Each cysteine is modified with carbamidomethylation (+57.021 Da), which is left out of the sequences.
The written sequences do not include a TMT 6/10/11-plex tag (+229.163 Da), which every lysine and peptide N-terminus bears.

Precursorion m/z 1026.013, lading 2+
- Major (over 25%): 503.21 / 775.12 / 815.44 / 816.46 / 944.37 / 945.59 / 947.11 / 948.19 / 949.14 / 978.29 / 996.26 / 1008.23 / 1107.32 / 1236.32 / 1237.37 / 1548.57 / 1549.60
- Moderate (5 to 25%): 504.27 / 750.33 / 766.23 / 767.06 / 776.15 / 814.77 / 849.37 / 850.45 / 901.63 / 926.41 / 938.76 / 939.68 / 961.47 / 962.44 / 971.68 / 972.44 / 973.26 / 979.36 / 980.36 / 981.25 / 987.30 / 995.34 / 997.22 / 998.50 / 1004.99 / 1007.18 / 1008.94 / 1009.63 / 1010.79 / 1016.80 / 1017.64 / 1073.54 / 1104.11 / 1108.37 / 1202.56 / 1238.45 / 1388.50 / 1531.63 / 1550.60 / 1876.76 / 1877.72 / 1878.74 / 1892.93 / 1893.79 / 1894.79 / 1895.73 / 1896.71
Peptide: SADCSVEEEPWKR
Certainty: 0.99
Not ruled out: none in contention
Modified residues: only the fixed ones
Molecular formula: C82[13C]8H141N21[15N]2O29S
Monoisotopic mass: 2050.0195 Da
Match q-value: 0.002
Protein: Excitatory amino acid transporter 2 (Slc1a2, P43006)
Taxon: Mus musculus
Residues whose order the peaks leave open: S1-D3, P10-K12
Peak labels: 503.21 is b3; 504.27 is b3 iso1; 750.33 is b5; 775.12 is y10²⁺; 815.44 is y4; 816.46 is y4 iso1; 849.37 is b6; 850.45 is b6 iso1; 926.41 is y5-H2O; 944.37 is y5; 978.29 is b7; 979.36 is b7 iso1; 1016.80 is precursor-H2O²⁺; 1073.54 is y6; 1107.32 is b8; 1108.37 is b8 iso1; 1202.56 is y7; 1236.32 is b9; 1237.37 is b9 iso1; 1388.50 is y9; 1531.63 is y10-NH3; 1548.57 is y10; 1549.60 is y10 iso1; 1876.76 is b12; 1877.72 is b12 iso1

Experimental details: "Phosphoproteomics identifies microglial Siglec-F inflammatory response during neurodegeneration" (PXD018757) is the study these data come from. The sample was sourced from Mus musculus. Recorded for this sample: method: TMT labelled, phosphopeptide enrichment, LC-MS/MS. Digestion enzyme: trypsin. The experiment used CID for fragmentation. MS2 resolution: low (0.5 m/z tolerance).